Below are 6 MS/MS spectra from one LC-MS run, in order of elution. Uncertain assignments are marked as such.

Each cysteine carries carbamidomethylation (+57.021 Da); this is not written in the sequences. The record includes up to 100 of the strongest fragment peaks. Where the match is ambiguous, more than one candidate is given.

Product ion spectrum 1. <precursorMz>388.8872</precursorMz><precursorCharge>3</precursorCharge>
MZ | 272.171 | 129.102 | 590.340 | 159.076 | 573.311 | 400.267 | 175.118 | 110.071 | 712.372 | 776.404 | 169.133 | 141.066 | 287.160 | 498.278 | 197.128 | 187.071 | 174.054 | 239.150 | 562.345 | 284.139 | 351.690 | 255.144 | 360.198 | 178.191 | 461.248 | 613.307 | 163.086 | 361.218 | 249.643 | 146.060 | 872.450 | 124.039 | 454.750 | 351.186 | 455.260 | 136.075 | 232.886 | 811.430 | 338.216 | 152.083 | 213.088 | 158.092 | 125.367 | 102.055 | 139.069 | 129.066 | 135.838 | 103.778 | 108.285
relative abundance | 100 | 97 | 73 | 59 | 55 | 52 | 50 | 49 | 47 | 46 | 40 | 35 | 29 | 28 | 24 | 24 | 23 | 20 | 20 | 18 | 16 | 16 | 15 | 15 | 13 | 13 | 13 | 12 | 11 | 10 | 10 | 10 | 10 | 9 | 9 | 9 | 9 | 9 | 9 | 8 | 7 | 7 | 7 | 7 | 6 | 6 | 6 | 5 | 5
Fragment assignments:
110.071  immonium H
158.092  y1-NH3
175.118  y1
239.150  b2-H2O
249.643  y4++
361.218  y3
454.750  y8++
498.278  y4
613.307  y5
712.372  y6
811.430  y7
Rank 1: QKPVVDHSVR (almost certain, 99%)
Mods: none; Chemical formula: C50H85N17O15; Error: -1.1 ppm; Intensity explained: 22%; Cleavages seen: 7 of 9

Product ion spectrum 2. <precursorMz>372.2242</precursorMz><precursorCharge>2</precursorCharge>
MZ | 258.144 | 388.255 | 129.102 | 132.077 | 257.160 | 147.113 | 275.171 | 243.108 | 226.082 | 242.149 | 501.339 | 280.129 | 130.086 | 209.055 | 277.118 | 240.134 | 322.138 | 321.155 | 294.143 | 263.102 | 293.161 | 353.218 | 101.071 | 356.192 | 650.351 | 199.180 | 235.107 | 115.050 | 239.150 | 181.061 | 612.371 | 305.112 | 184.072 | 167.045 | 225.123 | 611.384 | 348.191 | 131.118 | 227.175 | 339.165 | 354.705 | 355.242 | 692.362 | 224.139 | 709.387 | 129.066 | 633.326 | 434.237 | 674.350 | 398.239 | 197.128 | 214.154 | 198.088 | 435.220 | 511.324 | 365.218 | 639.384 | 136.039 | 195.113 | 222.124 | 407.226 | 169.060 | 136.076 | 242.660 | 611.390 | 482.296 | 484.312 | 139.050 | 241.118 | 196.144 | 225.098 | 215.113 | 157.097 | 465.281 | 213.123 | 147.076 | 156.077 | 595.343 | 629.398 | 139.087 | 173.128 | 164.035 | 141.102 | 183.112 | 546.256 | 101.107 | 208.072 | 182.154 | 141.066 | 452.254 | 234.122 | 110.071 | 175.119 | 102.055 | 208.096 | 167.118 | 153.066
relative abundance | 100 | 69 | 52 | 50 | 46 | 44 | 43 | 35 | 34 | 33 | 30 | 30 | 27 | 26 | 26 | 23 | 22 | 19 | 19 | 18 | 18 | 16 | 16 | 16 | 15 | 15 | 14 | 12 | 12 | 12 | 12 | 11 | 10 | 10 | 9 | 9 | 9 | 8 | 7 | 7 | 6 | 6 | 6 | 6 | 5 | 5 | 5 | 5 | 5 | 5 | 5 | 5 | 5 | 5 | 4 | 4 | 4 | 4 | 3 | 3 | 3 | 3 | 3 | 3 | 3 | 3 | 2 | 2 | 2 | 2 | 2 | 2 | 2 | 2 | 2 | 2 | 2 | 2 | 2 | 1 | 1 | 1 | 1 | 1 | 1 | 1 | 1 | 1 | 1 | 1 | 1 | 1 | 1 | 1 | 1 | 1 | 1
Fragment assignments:
101.071  immonium Q
101.107  immonium K
129.102  y1-H2O
130.086  y1-NH3
147.113  y1
169.060  b2-NH3
215.113  a3
225.098  b3-H2O
226.082  b3-NH3
242.149  internal AGL
242.660  y4-NH3++
243.108  b3
257.160  y2-H2O
258.144  y2-NH3
275.171  y2
339.165  b4-NH3
356.192  b4
388.255  y3
452.254  b5-NH3
484.312  y4-NH3
501.339  y4
612.371  y6-NH3
629.398  y6
Rank 1: NAGLLQK (more likely than not, 75%)

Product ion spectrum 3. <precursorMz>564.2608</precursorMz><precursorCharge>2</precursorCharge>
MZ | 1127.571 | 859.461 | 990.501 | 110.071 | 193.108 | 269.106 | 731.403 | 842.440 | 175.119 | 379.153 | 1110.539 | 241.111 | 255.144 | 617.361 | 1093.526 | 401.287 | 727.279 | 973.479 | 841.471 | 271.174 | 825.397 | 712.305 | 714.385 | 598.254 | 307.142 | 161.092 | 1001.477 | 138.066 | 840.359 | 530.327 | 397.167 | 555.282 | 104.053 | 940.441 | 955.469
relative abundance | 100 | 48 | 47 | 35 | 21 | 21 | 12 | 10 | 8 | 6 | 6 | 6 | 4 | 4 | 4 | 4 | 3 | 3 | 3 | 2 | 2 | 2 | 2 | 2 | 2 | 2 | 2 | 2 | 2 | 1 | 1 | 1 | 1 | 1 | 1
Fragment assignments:
161.092  a2
307.142  y2
598.254  y4
712.305  y5
825.397  y6
Rank 1: TSNLNYQCK (highly likely, 90%)
Mods: only the fixed ones; Chemical formula: C46H74N14O17S; Error: -0.6 ppm; Intensity explained: 2%; Cleavages seen: 4 of 8

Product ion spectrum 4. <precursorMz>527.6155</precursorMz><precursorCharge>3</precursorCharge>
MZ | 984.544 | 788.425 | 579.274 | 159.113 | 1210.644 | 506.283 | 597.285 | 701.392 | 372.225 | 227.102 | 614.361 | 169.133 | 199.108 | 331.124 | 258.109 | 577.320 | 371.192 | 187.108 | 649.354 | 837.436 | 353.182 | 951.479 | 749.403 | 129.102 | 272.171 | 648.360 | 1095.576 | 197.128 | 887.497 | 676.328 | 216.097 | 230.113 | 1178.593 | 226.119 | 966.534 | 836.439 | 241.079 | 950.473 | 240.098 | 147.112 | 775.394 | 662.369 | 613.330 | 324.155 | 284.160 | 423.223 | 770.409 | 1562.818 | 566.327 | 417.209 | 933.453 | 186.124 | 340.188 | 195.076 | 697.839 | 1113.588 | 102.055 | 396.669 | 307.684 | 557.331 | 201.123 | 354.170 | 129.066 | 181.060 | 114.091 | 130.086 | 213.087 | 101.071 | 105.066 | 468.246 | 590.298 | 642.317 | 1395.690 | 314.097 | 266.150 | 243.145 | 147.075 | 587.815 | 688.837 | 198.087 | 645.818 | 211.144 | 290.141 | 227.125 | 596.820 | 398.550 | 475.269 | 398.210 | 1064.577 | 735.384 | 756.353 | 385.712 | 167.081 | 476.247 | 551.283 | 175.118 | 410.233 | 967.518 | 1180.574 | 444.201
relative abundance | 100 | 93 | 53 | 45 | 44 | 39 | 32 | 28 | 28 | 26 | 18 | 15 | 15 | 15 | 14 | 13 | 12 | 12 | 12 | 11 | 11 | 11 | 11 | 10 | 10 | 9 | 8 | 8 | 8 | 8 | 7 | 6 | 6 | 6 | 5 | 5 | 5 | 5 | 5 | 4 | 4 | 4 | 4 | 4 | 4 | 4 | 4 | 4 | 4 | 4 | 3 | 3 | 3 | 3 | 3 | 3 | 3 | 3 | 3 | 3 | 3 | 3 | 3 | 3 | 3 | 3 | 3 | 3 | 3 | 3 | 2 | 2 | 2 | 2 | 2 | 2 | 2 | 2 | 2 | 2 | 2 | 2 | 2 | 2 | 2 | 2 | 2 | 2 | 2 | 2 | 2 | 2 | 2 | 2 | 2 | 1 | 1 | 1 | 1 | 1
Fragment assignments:
101.071  a1
102.055  immonium E
129.102  y1-H2O
130.086  y1-NH3
147.112  y1
159.113  internal VS-CO
169.133  internal PV-CO
186.124  internal GK
187.108  internal VS
197.128  internal PV
199.108  internal PE-CO
211.144  internal LP
226.119  internal PQ
227.102  internal PE
230.113  a2
240.098  b2-H2O
241.079  b2-NH3
243.145  internal GGK
258.109  b2
266.150  internal PVS-H2O
284.160  internal PVS
307.684  y6++
324.155  internal PEP
340.188  internal ELP
353.182  b3-H2O
354.170  b3-NH3
371.192  b3
372.225  y3
385.712  y8-H2O++
423.223  internal PEPV
468.246  b4
579.274  b5-H2O
596.820  y12-H2O++
597.285  b5
614.361  y6
662.369  y13++
676.328  b6-H2O
701.392  y7
770.409  y8-H2O
775.394  b7-H2O
788.425  y8
887.497  y9
966.534  y10-H2O
967.518  y10-NH3
984.544  y10
1095.576  y11-H2O
1113.588  y11
1210.644  y12
Rank 1: QELPEPVSSGGKPQK (almost certain, 99%)
Mods: none; Chemical formula: C68H113N19O24; Error: +2.6 ppm; Intensity explained: 74%; Cleavages seen: 10 of 14

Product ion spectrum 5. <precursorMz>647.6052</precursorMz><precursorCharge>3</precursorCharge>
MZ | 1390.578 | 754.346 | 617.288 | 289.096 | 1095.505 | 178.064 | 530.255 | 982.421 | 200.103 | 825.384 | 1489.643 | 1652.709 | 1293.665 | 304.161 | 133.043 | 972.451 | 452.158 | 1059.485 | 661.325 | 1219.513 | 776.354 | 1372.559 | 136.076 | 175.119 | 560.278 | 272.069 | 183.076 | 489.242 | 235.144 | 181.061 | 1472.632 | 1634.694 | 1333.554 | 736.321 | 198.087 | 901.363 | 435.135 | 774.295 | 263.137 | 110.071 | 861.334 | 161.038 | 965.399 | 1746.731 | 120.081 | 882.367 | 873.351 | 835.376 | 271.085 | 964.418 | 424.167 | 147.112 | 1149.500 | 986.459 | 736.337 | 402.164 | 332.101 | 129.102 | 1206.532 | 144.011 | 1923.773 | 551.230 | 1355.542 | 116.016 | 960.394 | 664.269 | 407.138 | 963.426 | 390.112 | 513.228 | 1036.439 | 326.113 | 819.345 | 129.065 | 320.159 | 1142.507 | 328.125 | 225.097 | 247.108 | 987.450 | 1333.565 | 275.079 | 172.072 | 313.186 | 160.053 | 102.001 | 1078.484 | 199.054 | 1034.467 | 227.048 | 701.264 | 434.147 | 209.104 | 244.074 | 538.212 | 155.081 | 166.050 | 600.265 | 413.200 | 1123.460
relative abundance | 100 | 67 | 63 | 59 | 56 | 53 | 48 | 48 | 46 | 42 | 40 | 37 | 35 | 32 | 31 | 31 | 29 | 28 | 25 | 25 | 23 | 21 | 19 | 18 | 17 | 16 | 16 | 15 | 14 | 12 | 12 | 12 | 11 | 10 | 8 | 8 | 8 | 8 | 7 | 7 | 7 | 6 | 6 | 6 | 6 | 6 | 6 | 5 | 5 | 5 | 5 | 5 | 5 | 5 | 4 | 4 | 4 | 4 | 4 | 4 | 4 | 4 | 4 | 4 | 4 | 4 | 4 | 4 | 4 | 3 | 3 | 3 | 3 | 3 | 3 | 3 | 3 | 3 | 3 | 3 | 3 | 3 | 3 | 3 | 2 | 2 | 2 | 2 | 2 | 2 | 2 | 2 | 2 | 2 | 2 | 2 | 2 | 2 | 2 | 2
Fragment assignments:
110.071  immonium H
120.081  immonium F
133.043  a1
136.076  immonium Y
172.072  internal GN
175.119  y1
209.104  internal AH
225.097  internal HS
235.144  internal YV-CO
263.137  internal YV
271.085  b2-H2O
272.069  b2-NH3
275.079  internal NC
289.096  b2
304.161  y2
320.159  internal YVG
332.101  internal GNC
413.200  y7++
424.167  a3
434.147  b3-H2O
435.135  b3-NH3
452.158  b3
513.228  y4-NH3
530.255  y4
551.230  b4
600.265  y5-NH3
617.288  y5
736.321  y13-H2O++
736.337  y6-H2O
754.346  y6
825.384  y7
882.367  y15-NH3++
972.451  y8
1059.485  y9
1219.513  y10
1333.554  y11
1372.559  y12-H2O
1390.578  y12
1472.632  y13-NH3
1489.643  y13
1634.694  y14-H2O
1652.709  y14
Rank 1: CQYVGNCSFAHSPEER (almost certain, 99%)
Mods: only the fixed ones; Chemical formula: C80H117N25O28S2; Error: -0.2 ppm; Intensity explained: 62%; Cleavages seen: 13 of 15

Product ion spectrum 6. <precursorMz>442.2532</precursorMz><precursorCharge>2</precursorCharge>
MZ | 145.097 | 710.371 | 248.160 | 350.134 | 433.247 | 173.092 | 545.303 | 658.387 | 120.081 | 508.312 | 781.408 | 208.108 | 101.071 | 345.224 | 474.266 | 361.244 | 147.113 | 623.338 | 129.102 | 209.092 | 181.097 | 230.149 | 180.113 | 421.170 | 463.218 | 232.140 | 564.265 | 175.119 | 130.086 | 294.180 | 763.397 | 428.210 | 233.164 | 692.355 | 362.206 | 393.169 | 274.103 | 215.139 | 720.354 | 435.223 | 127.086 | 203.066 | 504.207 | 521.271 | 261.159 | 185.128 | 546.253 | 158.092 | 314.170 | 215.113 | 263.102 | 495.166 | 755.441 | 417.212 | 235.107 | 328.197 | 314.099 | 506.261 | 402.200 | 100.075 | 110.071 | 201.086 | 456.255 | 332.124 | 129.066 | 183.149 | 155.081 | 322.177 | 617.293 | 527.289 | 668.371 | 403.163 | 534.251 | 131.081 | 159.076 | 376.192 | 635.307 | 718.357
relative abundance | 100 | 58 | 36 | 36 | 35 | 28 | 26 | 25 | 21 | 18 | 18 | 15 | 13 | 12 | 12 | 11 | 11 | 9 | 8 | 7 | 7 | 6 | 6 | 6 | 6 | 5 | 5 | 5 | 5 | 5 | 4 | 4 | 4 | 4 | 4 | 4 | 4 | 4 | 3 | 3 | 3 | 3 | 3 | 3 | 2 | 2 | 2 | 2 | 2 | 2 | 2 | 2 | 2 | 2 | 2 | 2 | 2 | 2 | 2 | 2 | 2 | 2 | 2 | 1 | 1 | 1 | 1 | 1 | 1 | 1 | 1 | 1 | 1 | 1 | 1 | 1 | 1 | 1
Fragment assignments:
101.071  a1
158.092  y1-NH3
175.119  y1
208.108  b2-H2O
209.092  b2-NH3
215.113  y2-NH3
232.140  y2
314.170  internal IAE
322.177  b3-NH3
328.197  y3-NH3
345.224  y3
433.247  p-H2O++
456.255  y4-H2O
474.266  y4
521.271  b5-H2O
527.289  y5-H2O
545.303  y5
658.387  y6
692.355  b7-NH3
755.441  y7
Rank 1: QPIAEIGR (almost certain, 99%)
Mods: none; Chemical formula: C38H66N12O12; Error: -0.5 ppm; Intensity explained: 27%; Cleavages seen: 7 of 7

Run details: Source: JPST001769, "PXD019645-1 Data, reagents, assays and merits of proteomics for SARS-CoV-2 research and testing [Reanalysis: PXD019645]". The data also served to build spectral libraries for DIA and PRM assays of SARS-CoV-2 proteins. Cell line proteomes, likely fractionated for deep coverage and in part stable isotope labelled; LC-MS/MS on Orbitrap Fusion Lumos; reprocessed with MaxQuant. The peptides come from proteins digested with trypsin. Spectra were acquired on Orbitrap Fusion Lumos.